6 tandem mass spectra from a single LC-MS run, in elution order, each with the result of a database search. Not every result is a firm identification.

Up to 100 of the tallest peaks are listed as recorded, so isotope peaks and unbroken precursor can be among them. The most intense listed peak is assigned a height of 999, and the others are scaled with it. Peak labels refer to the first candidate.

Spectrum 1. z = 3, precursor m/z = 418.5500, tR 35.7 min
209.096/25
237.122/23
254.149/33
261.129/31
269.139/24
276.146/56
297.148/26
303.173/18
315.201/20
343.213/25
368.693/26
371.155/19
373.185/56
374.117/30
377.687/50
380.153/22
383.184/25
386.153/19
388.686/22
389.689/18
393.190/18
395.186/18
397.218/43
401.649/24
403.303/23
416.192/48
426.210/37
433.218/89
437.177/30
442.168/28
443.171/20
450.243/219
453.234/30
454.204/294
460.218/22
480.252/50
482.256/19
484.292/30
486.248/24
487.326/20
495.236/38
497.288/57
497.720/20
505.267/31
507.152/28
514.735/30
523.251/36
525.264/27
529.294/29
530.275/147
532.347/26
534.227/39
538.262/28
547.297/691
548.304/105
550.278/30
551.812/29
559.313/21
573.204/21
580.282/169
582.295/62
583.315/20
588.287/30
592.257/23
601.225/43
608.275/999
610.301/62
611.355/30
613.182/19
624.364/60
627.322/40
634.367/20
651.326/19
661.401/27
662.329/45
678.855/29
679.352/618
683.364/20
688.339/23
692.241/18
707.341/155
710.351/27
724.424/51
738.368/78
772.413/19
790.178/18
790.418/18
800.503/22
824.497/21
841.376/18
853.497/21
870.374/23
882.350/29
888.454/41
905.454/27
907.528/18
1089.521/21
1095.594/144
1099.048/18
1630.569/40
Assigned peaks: 303.17 y2 +QR, 450.24 y3 +F, 547.30 y4 +P, 454.20 b4, 608.28 b6 +PG, 707.34 b7 +V, 433.22 y3-NH3, 530.28 y4-NH3, 380.15 b3-NH3, 437.18 b4-NH3, 534.23 b5-NH3, 426.21 a4, 580.28 a6, 679.35 a7, 627.32 precursor 2+, 254.15 int. PGV, 373.19 int. PFQ, 548.30 y4 iso1
Plausible peptides:
* [Glu->pyro-Glu]-EERGPGVPFQR	65%

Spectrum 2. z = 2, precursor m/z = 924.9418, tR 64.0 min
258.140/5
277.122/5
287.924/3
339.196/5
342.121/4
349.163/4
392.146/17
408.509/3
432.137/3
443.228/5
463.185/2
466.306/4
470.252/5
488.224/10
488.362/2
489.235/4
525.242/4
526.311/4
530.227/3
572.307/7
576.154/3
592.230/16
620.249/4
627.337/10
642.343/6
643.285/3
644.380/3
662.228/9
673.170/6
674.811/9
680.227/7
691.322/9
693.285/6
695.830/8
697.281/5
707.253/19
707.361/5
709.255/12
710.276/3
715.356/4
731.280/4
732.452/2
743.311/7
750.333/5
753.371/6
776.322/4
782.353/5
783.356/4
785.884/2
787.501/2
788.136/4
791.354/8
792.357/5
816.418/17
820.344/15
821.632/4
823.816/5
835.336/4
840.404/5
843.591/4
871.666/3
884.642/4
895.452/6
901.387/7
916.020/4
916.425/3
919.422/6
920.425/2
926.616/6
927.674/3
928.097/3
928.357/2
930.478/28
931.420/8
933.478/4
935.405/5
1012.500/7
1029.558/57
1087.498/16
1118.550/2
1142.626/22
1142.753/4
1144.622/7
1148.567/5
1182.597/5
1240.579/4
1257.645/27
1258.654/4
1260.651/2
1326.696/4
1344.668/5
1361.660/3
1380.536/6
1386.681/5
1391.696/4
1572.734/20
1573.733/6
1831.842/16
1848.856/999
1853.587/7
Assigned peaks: 816.42 y7, 930.48 y8 +N, 1142.63 y10 +IV, 1257.65 y11 +D, 1386.68 y12 +E, 1572.73 y14 +DA, 277.12 b2 +M[Dioxidation]L, 392.15 b3 +D, 463.19 b4 +A, 592.23 b5 +E, 707.25 b6 +D, 820.34 b7 +I, 919.42 b8 +V, 1361.66 b12, 258.14 y2-H2O, 1012.50 y9-NH3, 901.39 b8-H2O, 916.43 precursor-NH3 2+, 1848.86 precursor, 920.43 b8 iso1, 1258.65 y11 iso1, 1573.73 y14 iso1
Plausible peptides:
* M[Dioxidation]LDAEDIVNTARPDEK	40%

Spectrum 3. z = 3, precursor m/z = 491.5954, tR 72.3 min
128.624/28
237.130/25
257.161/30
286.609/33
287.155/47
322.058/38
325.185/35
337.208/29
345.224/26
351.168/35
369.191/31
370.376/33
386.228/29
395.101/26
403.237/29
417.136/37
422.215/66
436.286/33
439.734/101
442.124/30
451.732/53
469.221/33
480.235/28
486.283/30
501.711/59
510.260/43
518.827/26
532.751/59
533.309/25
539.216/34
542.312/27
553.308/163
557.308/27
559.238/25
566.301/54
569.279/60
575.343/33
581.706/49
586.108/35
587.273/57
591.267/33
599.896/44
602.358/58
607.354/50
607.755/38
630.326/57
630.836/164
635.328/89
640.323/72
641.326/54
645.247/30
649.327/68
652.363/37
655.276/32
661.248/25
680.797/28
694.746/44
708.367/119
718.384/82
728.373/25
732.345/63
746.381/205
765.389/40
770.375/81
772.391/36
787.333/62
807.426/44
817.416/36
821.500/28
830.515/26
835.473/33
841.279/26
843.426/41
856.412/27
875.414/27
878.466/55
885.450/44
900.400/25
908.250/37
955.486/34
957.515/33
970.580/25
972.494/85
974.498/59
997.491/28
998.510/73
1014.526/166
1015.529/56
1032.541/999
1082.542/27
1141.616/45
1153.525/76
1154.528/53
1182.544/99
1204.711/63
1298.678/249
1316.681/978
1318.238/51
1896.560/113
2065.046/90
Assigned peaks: 345.22 y3 +VAR, 708.37 y6 +LE[Cation:Al]P, 807.43 y7 +V, 878.47 y8 +A, 439.73 y8 2+, 1032.54 y10 +PG, 566.30 y11 2+ +V, 630.33 y13 2+ +GA, 1316.68 y14 +G, 1298.68 b15, 1014.53 y10-H2O, 557.31 y11-H2O 2+, 325.19 int. GAVP, 591.27 int. PGAVLE[Cation:Al], 1015.53 y10-H2O iso1
Plausible peptides:
* GVGGAVPGAVLEPVAR + an aluminium ion in place of three protons (+23.958 Da) (site open)	90%

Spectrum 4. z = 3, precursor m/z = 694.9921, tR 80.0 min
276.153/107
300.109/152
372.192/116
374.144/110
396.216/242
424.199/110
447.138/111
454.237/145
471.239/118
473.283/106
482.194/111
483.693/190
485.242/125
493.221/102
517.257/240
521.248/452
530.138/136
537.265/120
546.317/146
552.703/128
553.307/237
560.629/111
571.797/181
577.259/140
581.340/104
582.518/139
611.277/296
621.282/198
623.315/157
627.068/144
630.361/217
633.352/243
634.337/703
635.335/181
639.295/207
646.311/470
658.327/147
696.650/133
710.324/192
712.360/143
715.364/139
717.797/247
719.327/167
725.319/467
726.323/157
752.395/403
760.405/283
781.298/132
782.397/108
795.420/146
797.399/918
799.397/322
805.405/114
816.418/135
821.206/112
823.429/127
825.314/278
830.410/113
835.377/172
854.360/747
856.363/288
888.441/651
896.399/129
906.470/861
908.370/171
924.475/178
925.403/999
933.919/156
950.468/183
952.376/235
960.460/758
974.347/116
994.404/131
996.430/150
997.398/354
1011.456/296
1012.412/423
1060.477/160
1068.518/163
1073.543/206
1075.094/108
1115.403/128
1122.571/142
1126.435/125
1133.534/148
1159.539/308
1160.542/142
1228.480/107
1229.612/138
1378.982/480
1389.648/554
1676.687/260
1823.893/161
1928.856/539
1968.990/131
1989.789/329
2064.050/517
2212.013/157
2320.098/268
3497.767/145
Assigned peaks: 611.28 y5, 725.32 y6 +N, 854.36 y7 +E, 925.40 y8 +A, 996.43 y9 +A, 752.40 b9, 823.43 b10 +A, 924.48 b11 +T, 1229.61 b14 +YAA, 908.37 y8-NH3, 906.47 b11-H2O, 726.32 y6 iso1
Plausible peptides:
* GPP[Oxidation]GVSGALATYAAENSDSFR	35%

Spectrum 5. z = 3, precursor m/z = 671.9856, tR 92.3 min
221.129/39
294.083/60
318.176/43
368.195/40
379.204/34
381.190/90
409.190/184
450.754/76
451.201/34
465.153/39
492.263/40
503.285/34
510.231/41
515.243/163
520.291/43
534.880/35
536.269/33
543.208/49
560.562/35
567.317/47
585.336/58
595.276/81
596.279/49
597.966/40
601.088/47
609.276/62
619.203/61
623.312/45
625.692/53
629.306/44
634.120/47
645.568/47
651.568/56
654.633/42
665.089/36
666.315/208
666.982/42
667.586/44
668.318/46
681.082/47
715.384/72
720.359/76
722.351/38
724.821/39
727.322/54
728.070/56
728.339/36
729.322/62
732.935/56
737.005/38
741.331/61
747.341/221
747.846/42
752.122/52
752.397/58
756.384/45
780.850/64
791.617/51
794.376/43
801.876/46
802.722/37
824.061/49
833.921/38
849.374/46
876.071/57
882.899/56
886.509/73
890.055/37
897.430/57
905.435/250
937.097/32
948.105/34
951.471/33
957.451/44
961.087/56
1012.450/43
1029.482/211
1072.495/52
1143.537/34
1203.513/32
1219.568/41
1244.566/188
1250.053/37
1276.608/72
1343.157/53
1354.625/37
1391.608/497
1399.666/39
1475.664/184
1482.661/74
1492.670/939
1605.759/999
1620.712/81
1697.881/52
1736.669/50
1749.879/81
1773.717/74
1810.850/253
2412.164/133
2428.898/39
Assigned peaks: 595.28 y5, 666.32 y6 +A, 1029.48 y9 +PEH, 515.24 y9 2+, 1143.54 y10 +N, 1244.57 y11 +T, 1391.61 y12 +F, 1492.67 y13 +T, 905.44 y16 2+ +GFI, 409.19 b4, 623.31 b6 +IT, 1605.76 b15, 1012.45 y9-NH3, 1475.66 y13-NH3, 794.38 b15-H2O 2+, 381.19 a4, 596.28 y5 iso1
Plausible peptides:
* GFGFITFTNPEHASVAM[Dioxidation]R	85%

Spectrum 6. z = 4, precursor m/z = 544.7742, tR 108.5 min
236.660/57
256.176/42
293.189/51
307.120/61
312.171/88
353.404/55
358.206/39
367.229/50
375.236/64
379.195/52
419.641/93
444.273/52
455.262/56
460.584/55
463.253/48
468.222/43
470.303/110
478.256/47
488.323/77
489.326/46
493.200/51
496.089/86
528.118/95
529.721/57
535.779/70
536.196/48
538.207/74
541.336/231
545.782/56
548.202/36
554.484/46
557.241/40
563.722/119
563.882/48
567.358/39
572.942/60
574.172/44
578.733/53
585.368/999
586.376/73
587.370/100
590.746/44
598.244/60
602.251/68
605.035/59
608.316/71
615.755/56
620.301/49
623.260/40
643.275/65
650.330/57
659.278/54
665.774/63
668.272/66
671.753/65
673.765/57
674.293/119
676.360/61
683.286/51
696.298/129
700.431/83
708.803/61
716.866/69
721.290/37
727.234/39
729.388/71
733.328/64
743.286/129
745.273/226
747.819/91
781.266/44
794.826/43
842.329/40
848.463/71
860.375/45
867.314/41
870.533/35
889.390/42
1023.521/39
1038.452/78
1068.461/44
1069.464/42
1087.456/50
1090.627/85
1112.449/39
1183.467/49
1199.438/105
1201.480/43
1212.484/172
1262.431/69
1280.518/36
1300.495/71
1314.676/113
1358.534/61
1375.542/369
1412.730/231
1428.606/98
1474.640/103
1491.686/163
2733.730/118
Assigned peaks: 375.24 y3 +TVR, 488.32 y4 +I, 585.37 y5 +P, 293.19 y5 2+, 1090.63 y10, 745.27 b6, 842.33 b7 +P, 256.18 y2-H2O, 358.21 y3-NH3, 470.30 y4-H2O, 567.36 y5-H2O, 1212.48 b11-H2O, 1375.54 b12-H2O, 1474.64 b13-H2O, 489.33 y4 iso1, 586.38 y5 iso1
Plausible peptides:
* LSYQNDPPFGSYVVPITVR and an aluminium ion in place of three protons (+23.958 Da), position not fixed by the fragments	40%

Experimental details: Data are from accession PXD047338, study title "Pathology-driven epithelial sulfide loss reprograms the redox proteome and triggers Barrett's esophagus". The sample is from Homo sapiens. Experimental condition: material: esophageal biopsy. The proteins had been digested by trypsin. The instrument was timsTOF Pro 2.